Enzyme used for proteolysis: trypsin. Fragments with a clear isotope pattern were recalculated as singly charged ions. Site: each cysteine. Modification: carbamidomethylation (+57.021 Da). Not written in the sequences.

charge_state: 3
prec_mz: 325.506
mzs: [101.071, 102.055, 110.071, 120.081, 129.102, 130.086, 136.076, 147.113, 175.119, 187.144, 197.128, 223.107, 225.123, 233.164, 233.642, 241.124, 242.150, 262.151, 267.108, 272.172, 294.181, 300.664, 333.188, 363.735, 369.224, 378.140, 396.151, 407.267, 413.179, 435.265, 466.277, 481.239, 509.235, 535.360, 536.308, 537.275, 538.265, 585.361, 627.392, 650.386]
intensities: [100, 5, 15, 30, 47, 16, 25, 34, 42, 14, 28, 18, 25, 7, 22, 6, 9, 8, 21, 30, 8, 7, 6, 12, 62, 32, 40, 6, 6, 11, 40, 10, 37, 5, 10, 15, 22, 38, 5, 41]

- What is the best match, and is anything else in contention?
  HEEIPPPR [99%]

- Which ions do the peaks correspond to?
  369.224 is y3; 175.119 is y1; 466.277 is y4; 396.151 is b3; 509.235 is b4; 378.140 is b3-18; 272.172 is y2; 233.642 is y4^2; 267.108 is b2; 110.071 is immonium H; 481.239 is a4; 102.055 is immonium E

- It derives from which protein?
  Heterogeneous nuclear ribonucleoprotein R-like isoform X1 (LOC104213308, A0A1U7VGV6, Nicotiana sylvestris), residues 578 to 585; number of other genes with the same peptide: 1.

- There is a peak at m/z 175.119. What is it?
  It is y1 at m/z 175.119: the last residue (R), charge 1+.

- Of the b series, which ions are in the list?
  b2, b3 and b4.

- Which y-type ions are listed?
  y1, y2, y3 and y4.